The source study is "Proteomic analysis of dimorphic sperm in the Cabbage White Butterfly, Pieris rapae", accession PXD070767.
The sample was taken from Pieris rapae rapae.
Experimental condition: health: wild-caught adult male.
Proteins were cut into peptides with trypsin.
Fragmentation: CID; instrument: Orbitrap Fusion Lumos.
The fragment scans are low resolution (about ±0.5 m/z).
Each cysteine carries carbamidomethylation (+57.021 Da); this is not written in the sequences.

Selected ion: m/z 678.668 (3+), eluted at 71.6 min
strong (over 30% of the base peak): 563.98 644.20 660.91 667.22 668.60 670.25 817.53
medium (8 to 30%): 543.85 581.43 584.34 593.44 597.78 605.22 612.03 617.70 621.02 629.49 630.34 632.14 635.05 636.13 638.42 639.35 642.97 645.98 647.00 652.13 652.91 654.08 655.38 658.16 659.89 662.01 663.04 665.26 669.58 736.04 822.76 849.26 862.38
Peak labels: 563.98: y5; 849.26: y8; 543.85: b10++; 593.44: b11++; 644.20: b12++; 736.04: b14++
Possible identities:
- LHPM(+15.99)SQFSAAVTALNSESK: 85%
Modified residues: oxidation on M4
Elemental formula: C87H140N24O30S
Intensity explained: 21%
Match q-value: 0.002
Observed mass: 2032.982 Da